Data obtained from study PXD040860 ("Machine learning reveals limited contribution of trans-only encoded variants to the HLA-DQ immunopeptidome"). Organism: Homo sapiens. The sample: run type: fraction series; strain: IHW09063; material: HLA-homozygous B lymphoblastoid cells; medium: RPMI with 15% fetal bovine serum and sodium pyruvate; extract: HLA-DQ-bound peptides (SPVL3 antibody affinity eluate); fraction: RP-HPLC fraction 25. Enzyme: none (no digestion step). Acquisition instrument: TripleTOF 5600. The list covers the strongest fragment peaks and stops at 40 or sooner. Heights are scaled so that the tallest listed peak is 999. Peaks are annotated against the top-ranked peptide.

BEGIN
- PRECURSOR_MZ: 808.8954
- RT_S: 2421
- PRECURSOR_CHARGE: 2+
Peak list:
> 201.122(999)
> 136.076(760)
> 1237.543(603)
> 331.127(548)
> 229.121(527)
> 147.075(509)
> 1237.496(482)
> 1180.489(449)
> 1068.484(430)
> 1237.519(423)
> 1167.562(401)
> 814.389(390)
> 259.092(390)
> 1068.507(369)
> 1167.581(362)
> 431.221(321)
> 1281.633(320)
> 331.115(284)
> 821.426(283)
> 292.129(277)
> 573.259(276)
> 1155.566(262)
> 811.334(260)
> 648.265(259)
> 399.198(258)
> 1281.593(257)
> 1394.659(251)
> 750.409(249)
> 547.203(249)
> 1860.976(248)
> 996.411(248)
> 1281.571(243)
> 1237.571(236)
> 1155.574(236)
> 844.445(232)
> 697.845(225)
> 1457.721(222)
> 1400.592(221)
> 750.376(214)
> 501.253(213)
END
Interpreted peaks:
y1 147.075
b3 331.127
y4 431.221
b5 573.259
y7 844.445
y10-H2O 1155.574
Interpretation: SQDLELSWNLNGLQ (prob. 90%)
Modifications: none; Chemical formula: C70H109N19O25; Error: -4.9 ppm; Intensity explained: 15%; Bonds covered: 5 of 13; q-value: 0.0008; Protein's organism: Homo sapiens; Measured neutral mass: 1615.776 Da; Order not shown by the fragments: S1-D3, L4-E5, L6-S7, W8-L10, N11-L13